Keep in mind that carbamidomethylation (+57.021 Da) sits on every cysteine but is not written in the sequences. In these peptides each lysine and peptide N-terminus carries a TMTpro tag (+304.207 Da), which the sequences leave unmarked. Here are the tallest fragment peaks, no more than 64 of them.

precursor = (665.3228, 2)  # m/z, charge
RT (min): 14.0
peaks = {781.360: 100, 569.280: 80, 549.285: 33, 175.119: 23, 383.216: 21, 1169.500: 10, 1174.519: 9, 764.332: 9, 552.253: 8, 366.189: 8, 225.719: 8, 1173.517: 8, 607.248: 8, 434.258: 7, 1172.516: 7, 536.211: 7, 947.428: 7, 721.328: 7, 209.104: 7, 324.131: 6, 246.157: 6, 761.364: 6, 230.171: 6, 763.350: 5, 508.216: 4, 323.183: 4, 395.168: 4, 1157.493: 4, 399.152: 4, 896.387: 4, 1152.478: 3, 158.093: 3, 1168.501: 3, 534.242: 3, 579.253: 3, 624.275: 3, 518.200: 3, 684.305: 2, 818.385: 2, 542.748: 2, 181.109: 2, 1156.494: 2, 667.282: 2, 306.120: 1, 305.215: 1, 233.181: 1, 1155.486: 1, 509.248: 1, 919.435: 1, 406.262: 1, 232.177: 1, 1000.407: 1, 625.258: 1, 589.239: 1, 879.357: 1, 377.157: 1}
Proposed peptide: EDPDGEHAR (prob. 0.99)
Modifications: only the fixed ones | Elemental formula: C48[13C]7H85N15[15N]2O21 | Theoretical neutral mass: 1328.6281 Da | Mass error: +2.2 ppm | Matched intensity: 80% | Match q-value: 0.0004 | Protein: Heterogeneous nuclear ribonucleoprotein M (Hnrnpm, Q62826) | Species: Rattus norvegicus | Stretches of unproven order: none
Labelled peaks:
- y1-NH3, 158.093
- y1, 175.119
- internal HA-CO, 181.109
- internal HA, 209.104
- y2, 246.157
- cleaved tag, 305.215
- internal GEH-H2O, 306.120
- internal GEH, 324.131
- y3-NH3, 366.189
- y3, 383.216
- internal GEHA, 395.168
- internal PDGE, 399.152
- a1, 406.262
- b1, 434.258
- internal PDGEH, 536.211
- b7 2+, 542.748
- b2, 549.285
- y5-NH3, 552.253
- y5, 569.280
- internal PDGEHA, 607.248
- y6-NH3, 667.282
- y6, 684.305
- b4, 761.364
- y7-H2O, 763.350
- y7-NH3, 764.332
- y7, 781.360
- b5, 818.385
- y8-NH3, 879.357
- y8, 896.387
- a6, 919.435
- b6, 947.428

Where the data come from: The sample derives from Rattus norvegicus. For digestion, trypsin was used. Spectra were recorded on Orbitrap Fusion using HCD fragmentation.